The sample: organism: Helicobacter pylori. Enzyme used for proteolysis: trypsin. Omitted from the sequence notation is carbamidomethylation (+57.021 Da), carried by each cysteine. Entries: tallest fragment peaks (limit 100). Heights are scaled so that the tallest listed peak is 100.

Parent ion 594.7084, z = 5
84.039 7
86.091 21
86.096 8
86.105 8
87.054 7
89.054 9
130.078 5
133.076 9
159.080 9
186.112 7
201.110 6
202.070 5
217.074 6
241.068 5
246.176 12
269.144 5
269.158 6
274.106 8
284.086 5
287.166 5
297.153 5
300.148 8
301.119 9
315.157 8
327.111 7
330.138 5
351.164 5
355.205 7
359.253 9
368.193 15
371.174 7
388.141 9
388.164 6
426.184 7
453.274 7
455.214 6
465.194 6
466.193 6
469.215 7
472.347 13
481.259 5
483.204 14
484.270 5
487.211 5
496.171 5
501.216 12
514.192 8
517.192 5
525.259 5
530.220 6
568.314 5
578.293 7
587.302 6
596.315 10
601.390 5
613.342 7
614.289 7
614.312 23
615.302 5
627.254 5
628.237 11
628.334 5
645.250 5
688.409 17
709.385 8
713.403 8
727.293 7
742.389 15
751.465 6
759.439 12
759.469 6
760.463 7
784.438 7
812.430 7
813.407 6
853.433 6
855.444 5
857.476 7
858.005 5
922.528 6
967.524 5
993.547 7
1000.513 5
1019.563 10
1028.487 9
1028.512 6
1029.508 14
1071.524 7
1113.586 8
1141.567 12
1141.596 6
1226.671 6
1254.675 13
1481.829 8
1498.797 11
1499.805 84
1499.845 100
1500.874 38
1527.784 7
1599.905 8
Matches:
1) GGSITDIIQEGWNVPNRIPYASELLVK (strong, 90%)
Mass error: -20.2 ppm | Intensity explained: 19% | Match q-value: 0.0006 | From protein: Multifunctional fusion protein (rpoB, A0AB73R8H9) | Species: Helicobacter pylori | Residues the ladder does not order: G1-G11, W12-V14, P15-I18, L24-K27
Matched peaks: L/I immonium 86.096, a2 87.054, b4-H2O 297.153, y4 472.347, y5 601.390, y7 759.469, y8 922.528, y9 1019.563, b11 1071.524, b21^2+ 1141.596, y13-H2O 1481.829, y13 1499.845